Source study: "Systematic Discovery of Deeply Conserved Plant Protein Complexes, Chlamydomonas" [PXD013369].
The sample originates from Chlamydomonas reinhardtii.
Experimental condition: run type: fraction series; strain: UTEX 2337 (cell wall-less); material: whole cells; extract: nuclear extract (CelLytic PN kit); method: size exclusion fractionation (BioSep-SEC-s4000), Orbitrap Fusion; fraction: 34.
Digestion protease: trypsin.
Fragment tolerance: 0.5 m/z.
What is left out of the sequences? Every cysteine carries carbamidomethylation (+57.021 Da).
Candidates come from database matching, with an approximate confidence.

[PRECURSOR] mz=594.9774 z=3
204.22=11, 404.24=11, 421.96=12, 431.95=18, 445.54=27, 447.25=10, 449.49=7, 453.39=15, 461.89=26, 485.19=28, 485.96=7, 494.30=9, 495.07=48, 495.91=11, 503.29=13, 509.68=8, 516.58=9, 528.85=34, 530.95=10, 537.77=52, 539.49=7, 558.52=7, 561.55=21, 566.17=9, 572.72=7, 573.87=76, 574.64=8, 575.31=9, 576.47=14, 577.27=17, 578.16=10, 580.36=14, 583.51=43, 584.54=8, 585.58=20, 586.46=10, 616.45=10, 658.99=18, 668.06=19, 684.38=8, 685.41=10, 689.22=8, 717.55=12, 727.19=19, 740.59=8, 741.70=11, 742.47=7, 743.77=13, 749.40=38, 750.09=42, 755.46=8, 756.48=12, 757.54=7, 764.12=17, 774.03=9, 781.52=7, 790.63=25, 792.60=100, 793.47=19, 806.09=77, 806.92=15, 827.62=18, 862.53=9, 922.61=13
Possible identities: {"TAIYKEM(ox)ADKLVAEGK": "99%"}
Elemental formula: C78H131N19O26S
Backbone bonds with an ion: 10 of 15
Source protein: glutamate--tRNA ligase (CHLRE_07g313700v5, A0A2K3DII9)
Order taken from the database: M7-K10, A13-E14, G15-K16
Ions assigned:
204.22: y2+
404.24: y4+
503.29: y5+
616.45: y6+
539.49: y10++
668.06: y12++
749.40: y13++
806.09: y14++
537.77: y14+++
561.55: y15+++
577.27: b5+
790.63: b14++
689.22: b6-NH3+
781.52: b14-H2O++